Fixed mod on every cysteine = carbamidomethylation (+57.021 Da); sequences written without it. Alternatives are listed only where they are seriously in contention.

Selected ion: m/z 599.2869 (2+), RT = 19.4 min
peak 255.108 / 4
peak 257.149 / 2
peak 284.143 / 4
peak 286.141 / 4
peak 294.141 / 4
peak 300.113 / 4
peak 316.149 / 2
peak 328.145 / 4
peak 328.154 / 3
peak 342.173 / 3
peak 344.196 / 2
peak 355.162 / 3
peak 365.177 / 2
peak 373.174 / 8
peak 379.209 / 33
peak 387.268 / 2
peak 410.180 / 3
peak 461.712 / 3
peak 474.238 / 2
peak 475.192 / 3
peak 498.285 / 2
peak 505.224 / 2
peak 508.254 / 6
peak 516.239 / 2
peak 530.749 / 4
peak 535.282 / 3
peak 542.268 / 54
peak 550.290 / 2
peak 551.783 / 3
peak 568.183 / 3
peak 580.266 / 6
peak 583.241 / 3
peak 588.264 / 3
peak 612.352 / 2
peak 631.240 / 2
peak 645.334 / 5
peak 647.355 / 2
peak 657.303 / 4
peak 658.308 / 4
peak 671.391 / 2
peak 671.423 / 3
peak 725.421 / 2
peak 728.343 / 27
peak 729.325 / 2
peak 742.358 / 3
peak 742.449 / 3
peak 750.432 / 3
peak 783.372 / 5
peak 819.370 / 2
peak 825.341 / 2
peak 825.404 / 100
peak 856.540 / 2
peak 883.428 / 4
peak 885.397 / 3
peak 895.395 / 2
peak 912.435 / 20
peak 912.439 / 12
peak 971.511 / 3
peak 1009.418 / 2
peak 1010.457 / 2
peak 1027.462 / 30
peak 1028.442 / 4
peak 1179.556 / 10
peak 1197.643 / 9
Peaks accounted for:
286.141	b3
316.149	internal-IDS
355.162	b4-H2O
373.174	b4
379.209	y3
505.224	y8-H2O 2+
542.268	y4
728.343	y5
819.370	b7
825.404	y6
895.395	y7-NH3
912.435	y7
1027.462	y8
Peptide: GIDSPWYFGR
Conf.: 99%
PTMs: none
Calculated monoisotopic mass: 1196.5615 Da
Precursor error: -1.8 ppm
Matched intensity: 62%
Backbone bonds with an ion: 6 of 9
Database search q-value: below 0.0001
Source protein: Sterol esterase 2 (YEH2, Q07950)
Protein positions: 342-351
Measured neutral mass: 1196.559 Da

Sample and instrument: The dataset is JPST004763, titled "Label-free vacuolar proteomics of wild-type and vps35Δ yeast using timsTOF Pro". Sample: Saccharomyces cerevisiae. Isolated vacuoles digested with the iST kit; label-free DDA-PASEF on a timsTOF Pro; searched against UniProt yeast with PEAKS Studio X at 1% FDR. Conditions of this sample: strain: BY4741; material: isolated vacuoles; genotype: vps35 deletion; time: stationary phase. Proteins were subjected to digestion with trypsin. MS instrument: timsTOF Pro.